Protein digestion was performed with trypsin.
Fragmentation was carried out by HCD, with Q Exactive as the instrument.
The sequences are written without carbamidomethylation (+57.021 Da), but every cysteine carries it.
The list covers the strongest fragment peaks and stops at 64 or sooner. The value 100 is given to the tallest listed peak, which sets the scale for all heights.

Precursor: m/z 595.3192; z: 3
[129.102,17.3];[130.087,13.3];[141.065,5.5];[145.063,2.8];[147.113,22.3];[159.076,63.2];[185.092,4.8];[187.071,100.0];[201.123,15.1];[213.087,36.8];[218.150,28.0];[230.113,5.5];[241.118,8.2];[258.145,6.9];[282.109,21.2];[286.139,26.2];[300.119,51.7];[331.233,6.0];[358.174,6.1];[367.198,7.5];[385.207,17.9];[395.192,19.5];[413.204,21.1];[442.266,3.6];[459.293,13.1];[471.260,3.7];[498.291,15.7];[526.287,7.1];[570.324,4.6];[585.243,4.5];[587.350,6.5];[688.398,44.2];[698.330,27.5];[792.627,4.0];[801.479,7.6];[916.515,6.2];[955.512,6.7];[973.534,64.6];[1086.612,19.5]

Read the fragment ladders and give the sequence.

The neutral mass calculated from the precursor m/z 595.3192 and charge 3+ is 1782.936 Da.

y series, C-terminal end first, starting from the mass of water plus a proton (19.018):
y1 147.113: +128.095 = K
y2 218.150: +71.037 = A
y3 331.233: +113.083 = L/I
y4 459.293: +128.060 = Q
y5 587.350: +128.057 = Q
y6 688.398: +101.048 = T
y7 801.479: +113.081 = L/I
y8 916.515: +115.036 = D
y9 973.534: +57.019 = G
y10 1086.612: +113.078 = L/I
From the end of the y ladder to the whole peptide (MH+): 697.33 = residues left unassigned

b ladder as read from the N-terminus, with a proton (1.007) as the base:
b(n) 187.071: +186.064 = possibly W, or A + D, or E + G (order not shown)
b(n) 286.139: +99.068 = V
b(n) 698.330: +412.191 = residues left unassigned

These singly charged ions give only part of the sequence: [186.064]V[412.191]LGDLTQQLAK. Each L may be isoleucine.

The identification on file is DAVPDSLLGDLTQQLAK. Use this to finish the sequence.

186.064: DA, 186.064 by calculation
412.191: PDSL, 412.196 by calculation
Its calculated mass is 1782.936 Da, and the precursor gives 1782.936.

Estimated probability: 99%
Annotation:
147.113: y1+
218.150: y2+
331.233: y3+
459.293: y4+
587.350: y5+
688.398: y6+
801.479: y7+
916.515: y8+
973.534: y9+
1086.612: y10+
187.071: b2+
286.139: b3+
698.330: b7+
129.102: y1-H2O+
130.087: y1-NH3+
201.123: y2-NH3+
442.266: y4-NH3+
570.324: y5-NH3+
955.512: y9-H2O+
159.076: a2+
258.145: a3+
185.092: int(PD-CO)
213.087: int(PD)
230.113: int(TQ)
282.109: int(PDS-H2O)
300.119: int(PDS)
358.174: int(TQQ)
413.204: int(PDSL)
526.287: int(PDSLL)